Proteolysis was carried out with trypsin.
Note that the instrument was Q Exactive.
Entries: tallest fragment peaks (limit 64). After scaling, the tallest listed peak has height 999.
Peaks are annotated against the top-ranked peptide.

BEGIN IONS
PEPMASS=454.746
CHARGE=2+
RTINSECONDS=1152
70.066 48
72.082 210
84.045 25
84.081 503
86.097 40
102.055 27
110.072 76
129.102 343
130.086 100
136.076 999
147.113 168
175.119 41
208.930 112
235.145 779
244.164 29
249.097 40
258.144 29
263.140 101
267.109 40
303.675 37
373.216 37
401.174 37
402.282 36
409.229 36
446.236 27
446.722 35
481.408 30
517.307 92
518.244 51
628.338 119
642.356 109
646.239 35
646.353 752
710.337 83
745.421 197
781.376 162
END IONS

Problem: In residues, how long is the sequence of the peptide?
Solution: Length: 7 residues.

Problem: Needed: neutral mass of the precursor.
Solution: 907.477 Da, i.e. (m/z − 1.00728) × 2.

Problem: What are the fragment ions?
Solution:
* 147.113 = y1 +K
* 402.282 = y3 +RV
* 517.307 = y4 +D
* 646.353 = y5 +E
* 745.421 = y6 +V
* 373.216 = y6^2
* 263.140 = b2 +YV
* 129.102 = y1-H2O
* 130.086 = y1-NH3
* 628.338 = y5-H2O
* 235.145 = a2
* 446.236 = prec-NH3^2
* 72.082 = imm(V)
* 84.045 = imm(E-H2O)
* 84.081 = imm(K-NH3)
* 102.055 = imm(E)
* 136.076 = imm(Y)

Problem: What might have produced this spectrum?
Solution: YVEDRVK (firm, 99%)

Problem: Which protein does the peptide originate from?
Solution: Lipoprotein (WT26_29800, A0A1B4Q1F6, Burkholderia cepacia), residues 108 to 114 (other genes whose proteins hold it: 13).

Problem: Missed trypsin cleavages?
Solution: Missed cleavage count: 1; located after R5.

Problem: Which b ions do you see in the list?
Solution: b2.

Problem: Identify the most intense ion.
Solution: Ion: imm(Y). m/z: 136.076. Corresponds to the immonium ion of tyrosine.